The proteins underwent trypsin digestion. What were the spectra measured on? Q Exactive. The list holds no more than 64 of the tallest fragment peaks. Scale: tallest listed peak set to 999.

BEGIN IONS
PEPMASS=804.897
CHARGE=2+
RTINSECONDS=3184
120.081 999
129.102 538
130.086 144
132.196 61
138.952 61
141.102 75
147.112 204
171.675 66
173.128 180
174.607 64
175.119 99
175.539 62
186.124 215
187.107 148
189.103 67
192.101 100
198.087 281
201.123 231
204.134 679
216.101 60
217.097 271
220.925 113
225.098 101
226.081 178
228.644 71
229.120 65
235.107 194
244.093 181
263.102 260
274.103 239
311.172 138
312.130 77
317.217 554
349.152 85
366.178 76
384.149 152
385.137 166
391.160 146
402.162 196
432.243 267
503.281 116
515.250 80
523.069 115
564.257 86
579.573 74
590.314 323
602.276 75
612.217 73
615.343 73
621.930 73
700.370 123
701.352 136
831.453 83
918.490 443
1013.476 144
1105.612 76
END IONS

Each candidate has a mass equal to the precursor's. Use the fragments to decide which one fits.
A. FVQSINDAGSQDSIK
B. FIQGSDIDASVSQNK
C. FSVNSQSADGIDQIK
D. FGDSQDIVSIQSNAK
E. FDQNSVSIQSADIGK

FDQNSVSIQSADIGK, option E.

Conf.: almost certain
Annotation: 120.081 (immonium F), 129.102 (y1-18), 130.086 (y1-17), 147.112 (y1), 173.128 (int(SI-28)), 186.124 (y2-18), 187.107 (y2-17), 201.123 (int(SI)), 204.134 (y2), 229.120 (int(DI)), 235.107 (a2), 244.093 (int(DQ)), 263.102 (b2), 274.103 (int(SAD)), 317.217 (y3), 391.160 (b3), 402.162 (int(QSAD)), 432.243 (y4), 503.281 (y5), 590.314 (y6), 701.352 (y7-17), 831.453 (y8), 918.490 (y9)